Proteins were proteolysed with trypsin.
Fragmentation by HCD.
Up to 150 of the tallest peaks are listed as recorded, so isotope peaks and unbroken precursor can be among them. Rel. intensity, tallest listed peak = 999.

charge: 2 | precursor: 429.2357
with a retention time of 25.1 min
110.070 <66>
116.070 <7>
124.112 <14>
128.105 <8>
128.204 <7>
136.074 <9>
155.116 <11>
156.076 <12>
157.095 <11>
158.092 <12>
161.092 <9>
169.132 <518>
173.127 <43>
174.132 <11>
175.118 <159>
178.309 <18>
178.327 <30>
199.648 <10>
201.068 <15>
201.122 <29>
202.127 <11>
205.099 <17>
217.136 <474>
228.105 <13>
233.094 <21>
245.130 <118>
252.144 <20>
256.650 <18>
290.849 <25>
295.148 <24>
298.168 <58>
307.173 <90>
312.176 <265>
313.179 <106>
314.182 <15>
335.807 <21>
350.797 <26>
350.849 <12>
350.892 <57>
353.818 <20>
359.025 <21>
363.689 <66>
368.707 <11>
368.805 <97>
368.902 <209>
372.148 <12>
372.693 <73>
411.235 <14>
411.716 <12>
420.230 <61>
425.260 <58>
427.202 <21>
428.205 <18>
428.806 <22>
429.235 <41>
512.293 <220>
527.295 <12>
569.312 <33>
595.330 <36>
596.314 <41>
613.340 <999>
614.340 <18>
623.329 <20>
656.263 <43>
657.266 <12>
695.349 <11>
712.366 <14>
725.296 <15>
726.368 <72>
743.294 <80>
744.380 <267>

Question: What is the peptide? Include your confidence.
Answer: LMTSLHR - firm

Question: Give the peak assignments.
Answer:
175.118,y1+
312.176,y2+
425.260,y3+
512.293,y4+
256.650,y4++
613.340,y5+
307.173,y5++
744.380,y6+
372.693,y6++
245.130,b2+
158.092,y1-NH3+
295.148,y2-NH3+
595.330,y5-H2O+
596.314,y5-NH3+
298.168,y5-H2O++
726.368,y6-H2O+
363.689,y6-H2O++
217.136,a2+
420.230,precursor-H2O++
429.235,precursor++
173.127,SL-CO internal
201.122,SL internal
205.099,MT-CO internal
233.094,MT internal
110.070,Imm-H
174.132,SL-CO internal M+1
313.179,y2+ M+1
314.182,y2+ M+2
614.340,y5+ M+1

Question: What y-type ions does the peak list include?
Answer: y1, y2, y3, y4, y5 and y6.

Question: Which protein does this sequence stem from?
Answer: phosphatidate phosphatase (PAH1, A0A2Z6EZ43, Rhodotorula toruloides), residues 844 to 850; it is shared, with other genes numbering 2.

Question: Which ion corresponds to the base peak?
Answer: The m/z 613.340 peak is y5+, meaning the last 5 residues (TSLHR), charge 1+.